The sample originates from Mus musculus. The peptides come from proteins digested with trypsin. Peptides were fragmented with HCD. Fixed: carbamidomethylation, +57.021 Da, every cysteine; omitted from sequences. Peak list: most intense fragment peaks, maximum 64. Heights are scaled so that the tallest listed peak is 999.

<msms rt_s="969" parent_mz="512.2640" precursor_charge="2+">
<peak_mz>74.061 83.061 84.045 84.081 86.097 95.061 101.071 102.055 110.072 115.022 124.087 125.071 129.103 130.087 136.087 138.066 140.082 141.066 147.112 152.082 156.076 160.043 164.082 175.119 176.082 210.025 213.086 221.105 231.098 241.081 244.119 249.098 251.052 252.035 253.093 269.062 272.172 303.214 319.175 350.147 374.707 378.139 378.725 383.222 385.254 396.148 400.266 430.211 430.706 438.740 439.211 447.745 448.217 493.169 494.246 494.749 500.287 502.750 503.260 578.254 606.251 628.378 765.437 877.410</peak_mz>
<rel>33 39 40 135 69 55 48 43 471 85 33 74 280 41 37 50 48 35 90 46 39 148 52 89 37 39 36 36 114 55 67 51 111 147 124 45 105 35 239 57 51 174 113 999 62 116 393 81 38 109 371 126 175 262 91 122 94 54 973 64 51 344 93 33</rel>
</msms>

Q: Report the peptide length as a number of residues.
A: Residues: 8.

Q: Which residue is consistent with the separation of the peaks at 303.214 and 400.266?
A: Here the gap is 97.052, a match for proline (P) with its residue mass of 97.053.

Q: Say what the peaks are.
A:
ion	m/z
y1	147.112
y2	303.214
y3	400.266
y5	628.378
y6	765.437
y6^2+	383.222
y7^2+	447.745
b3	396.148
b7	877.410
b7^2+	439.211
y1-18	129.103
y1-17	130.087
y6-17^2+	374.707
y7-18^2+	438.740
b2-18	241.081
b3-18	378.139
b4-18	493.169
b5-18	606.251
b7-18^2+	430.211
a1	102.055
a2	231.098
precursor-18^2+	503.260
int(HD)	253.093
imm(E-18)	84.045
imm(K-17)	84.081
imm(L/I)	86.097
imm(H)	110.072

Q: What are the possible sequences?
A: EEHDIPRK (prob. 0.99)

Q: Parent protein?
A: Inorganic pyrophosphatase 2, mitochondrial (Ppa2, Q91VM9), residues 69 to 76.

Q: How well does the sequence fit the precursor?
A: That is an error of -1.0 ppm, since the calculated m/z is 512.2645.

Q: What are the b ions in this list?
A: b3 and b7.

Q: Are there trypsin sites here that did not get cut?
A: 1 left uncut: after R7.